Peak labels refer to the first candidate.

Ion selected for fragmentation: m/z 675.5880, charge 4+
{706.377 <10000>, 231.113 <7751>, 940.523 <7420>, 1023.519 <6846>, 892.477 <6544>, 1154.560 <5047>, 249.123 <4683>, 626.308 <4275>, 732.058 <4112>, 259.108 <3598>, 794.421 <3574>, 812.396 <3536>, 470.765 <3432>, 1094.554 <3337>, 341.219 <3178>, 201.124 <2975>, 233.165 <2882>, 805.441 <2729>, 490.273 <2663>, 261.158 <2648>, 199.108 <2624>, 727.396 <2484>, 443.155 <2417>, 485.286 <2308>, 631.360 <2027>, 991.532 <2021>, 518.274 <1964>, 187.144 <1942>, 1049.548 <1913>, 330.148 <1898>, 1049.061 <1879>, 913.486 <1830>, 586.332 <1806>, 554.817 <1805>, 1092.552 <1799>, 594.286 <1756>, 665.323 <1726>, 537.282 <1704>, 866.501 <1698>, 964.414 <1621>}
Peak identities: y4 (518.274) | y5 +I (631.360) | y6 +Y (794.421) | y8^2 +GK (490.273) | y9 +D (1094.554) | y12^2 +FLV (727.396) | y17^2 (991.532) | y18^2 +D (1049.061) | y19^3 +P (732.058) | b2-H2O (259.108) | a2 (249.123)
Peptide matches:
* EFDNPDTADLKFLVDGKYIYAHK [0.90]
Precursor error: -1.8 ppm | Matched intensity: 25% | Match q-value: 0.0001 | Taxon: Mus musculus | Measured neutral mass: 2698.323 Da | Order taken from the database: E1-N4, T7-K11, F12-V14, G16-K17, Y20-K23

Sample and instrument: Sample from Mus musculus. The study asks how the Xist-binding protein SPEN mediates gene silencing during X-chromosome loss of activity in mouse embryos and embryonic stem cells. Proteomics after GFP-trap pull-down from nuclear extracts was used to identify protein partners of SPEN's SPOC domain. Sample details: material: nuclear extract; extract: GFP-trap immunoprecipitate. enzyme=trypsin. The instrument in this experiment was Q Exactive HF-X; ions were fragmented by HCD.